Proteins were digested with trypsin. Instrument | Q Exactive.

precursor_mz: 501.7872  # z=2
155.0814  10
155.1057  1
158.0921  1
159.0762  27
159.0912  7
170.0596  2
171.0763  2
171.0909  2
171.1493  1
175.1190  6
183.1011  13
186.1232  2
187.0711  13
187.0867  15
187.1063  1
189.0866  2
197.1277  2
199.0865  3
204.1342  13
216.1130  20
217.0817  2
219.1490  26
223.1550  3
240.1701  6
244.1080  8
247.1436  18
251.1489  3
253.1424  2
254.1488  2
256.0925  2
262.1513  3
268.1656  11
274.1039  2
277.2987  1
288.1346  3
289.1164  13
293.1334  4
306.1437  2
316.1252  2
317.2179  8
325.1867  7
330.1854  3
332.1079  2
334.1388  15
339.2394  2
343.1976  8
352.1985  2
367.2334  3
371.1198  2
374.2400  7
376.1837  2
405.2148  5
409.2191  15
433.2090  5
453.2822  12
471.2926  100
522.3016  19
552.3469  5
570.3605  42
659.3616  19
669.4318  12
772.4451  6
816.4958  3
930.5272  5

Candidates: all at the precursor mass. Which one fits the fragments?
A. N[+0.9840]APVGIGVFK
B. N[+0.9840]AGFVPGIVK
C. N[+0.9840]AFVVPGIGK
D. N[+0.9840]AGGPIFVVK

C
Matched b and y ions: 2 for A, 2 for B, 10 for C and 2 for D.

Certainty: 0.98
Ions assigned:
m/z 204.1342: y2
m/z 317.2179: y3
m/z 374.2400: y4
m/z 471.2926: y5
m/z 570.3605: y6
m/z 669.4318: y7
m/z 816.4958: y8
m/z 187.0711: b2
m/z 334.1388: b3
m/z 433.2090: b4
m/z 186.1232: y2-H2O
m/z 187.1063: y2-NH3
m/z 316.1252: b3-H2O
m/z 159.0762: a2
m/z 306.1437: a3
m/z 405.2148: a4
m/z 155.0814: internal PG
m/z 197.1277: internal VP
m/z 219.1490: internal FV-CO
m/z 247.1436: internal FV
m/z 254.1488: internal VPG
m/z 268.1656: internal PGI
m/z 325.1867: internal PGIG
m/z 367.2334: internal VPGI